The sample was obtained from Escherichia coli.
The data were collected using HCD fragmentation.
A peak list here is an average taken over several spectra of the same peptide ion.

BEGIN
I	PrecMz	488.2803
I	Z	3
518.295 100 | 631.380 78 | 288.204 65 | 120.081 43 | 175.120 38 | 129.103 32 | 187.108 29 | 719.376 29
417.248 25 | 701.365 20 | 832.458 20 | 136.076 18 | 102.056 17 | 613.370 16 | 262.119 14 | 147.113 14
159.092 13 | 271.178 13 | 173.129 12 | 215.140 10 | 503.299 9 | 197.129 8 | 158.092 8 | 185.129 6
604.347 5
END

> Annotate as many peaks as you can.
{"102.06": "immonium E", "120.08": "immonium F", "158.09": "y1-NH3", "175.12": "y1", "197.13": "LT-H2O internal", "215.14": "LT internal", "262.12": "NF internal", "271.18": "y2-NH3", "288.20": "y2", "417.25": "y3", "503.30": "b4", "518.30": "y4", "613.37": "y5-H2O", "631.38": "y5", "701.37": "b6-H2O", "719.38": "b6", "832.46": "b7"}

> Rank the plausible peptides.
{"KLNFESILTELR": 0.99}